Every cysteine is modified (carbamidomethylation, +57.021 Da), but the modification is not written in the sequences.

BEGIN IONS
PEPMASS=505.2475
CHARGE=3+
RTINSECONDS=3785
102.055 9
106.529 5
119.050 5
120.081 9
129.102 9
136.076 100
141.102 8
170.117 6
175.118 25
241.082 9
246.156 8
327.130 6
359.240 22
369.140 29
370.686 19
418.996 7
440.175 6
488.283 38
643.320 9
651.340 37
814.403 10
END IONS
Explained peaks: 175.12 [y1 +R], 246.16 [y2 +A], 359.24 [y3 +L], 488.28 [y4 +E], 651.34 [y5 +Y], 814.40 [y6 +Y], 241.08 [b2-18], 369.14 [b3-18], 440.18 [b4-18], 102.06 [a1], 327.13 [int. YY], 136.08 [Y immonium]
Best match: EEQAK(+114.04)YYELAR, 0.99
Mods: a diglycine remnant of ubiquitin on K5 | Molecular formula: C66H100N18O23 | Monoisotopic mass: 1512.7209 Da | Share of listed intensity explained: 80% | Bond coverage: 6 of 10 | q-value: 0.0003 | Measured neutral mass: 1512.721 Da

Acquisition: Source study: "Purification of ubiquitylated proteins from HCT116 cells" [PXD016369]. Species of origin: Homo sapiens. Recorded for this sample: strain: HCT116; material: cells; health: colon carcinoma; treatment: untreated; dose: 0 M; time: 0 min; extract: di-Gly peptide enrichment of TUBE-captured ubiquitylated proteins. Peptides were produced with trypsin as the protease. Recorded on Q Exactive.